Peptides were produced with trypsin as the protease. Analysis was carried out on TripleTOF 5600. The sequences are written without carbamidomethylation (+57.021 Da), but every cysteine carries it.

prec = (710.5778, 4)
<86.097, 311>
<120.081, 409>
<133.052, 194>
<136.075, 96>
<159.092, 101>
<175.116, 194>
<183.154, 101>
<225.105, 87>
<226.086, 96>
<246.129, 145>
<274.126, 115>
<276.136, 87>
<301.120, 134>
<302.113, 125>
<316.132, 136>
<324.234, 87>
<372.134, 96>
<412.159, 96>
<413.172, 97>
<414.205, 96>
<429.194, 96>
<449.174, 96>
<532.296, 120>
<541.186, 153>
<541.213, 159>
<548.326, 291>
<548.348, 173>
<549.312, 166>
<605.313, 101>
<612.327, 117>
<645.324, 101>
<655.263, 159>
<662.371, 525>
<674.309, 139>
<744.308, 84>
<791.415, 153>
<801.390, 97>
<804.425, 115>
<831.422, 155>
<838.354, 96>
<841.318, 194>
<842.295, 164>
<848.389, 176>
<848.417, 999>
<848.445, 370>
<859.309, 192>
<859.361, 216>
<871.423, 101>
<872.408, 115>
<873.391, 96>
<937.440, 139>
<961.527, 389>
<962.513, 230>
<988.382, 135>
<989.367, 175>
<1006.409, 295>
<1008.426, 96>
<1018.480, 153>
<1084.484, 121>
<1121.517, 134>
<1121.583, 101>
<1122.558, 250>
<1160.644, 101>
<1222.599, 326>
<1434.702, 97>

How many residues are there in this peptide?
It contains 23 residues.

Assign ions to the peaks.
86.097 = immonium L/I, 120.081 = immonium F, 136.075 = immonium Y, 159.092 = immonium W, 175.116 = y1, 225.105 = b2-H2O, 226.086 = b2-NH3, 246.129 = int LC-CO, 274.126 = int LC, 301.120 = int GEN, 316.132 = int WE, 324.234 = int PIL, 412.159 = b3-NH3, 414.205 = int LGEN, 429.194 = b3, 449.174 = int DADF, 541.213 = b4-NH3, 548.326 = y4, 612.327 = int PILCQ, 655.263 = b5-H2O, 662.371 = y5, 744.308 = b6, 791.415 = y6, 831.422 = y7-NH3, 841.318 = b7-H2O, 842.295 = b7-NH3, 848.417 = y7, 859.309 = b7, 961.527 = y8, 988.382 = b8-H2O, 989.367 = b8-NH3, 1006.409 = b8, 1222.599 = y10

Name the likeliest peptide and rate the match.
QNWEDADFPILCQTCLGENPYIR
Estimated confidence: very strong, 99%

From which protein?
Pre-mRNA-splicing factor RBM22 (RBM22, Q9NW64), residues 13 to 35.